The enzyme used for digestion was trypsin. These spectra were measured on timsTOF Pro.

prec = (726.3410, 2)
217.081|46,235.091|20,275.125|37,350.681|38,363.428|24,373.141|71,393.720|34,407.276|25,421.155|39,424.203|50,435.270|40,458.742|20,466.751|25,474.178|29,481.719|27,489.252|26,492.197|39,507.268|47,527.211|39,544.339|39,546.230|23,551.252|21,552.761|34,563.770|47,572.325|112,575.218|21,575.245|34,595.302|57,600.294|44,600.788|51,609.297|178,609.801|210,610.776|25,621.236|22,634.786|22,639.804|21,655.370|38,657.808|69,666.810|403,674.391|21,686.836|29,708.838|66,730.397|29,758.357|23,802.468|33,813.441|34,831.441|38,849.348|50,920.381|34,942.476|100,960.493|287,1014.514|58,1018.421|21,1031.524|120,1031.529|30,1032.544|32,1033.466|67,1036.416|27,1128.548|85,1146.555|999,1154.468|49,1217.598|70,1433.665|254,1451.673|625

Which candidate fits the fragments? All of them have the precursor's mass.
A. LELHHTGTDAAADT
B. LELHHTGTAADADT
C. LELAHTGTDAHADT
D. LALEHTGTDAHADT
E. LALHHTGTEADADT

E, that is, LALHHTGTEADADT. How many b and y ions match? 5 for A, 9 for B, 5 for C, 6 for D and 15 for E.

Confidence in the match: 0.99
Annotated peaks: 217.081 (y2-H2O), 235.091 (y2), 275.125 (internal-HH), 407.276 (a4), 421.155 (y4), 435.270 (b4), 474.178 (y5-H2O), 489.252 (internal-LHHT), 492.197 (y5), 507.268 (b10-H2O^2), 572.325 (b5), 600.294 (b12-H2O^2), 609.297 (b12^2), 609.801 (b12^2 iso1), 621.236 (y6), 655.370 (b6-H2O), 657.808 (b13-H2O^2), 666.810 (b13^2), 730.397 (b7), 813.441 (b8-H2O), 831.441 (b8), 942.476 (b9-H2O), 960.493 (b9), 1031.529 (b10), 1128.548 (b11-H2O), 1146.555 (b11), 1154.468 (y11), 1217.598 (b12), 1451.673 (precursor)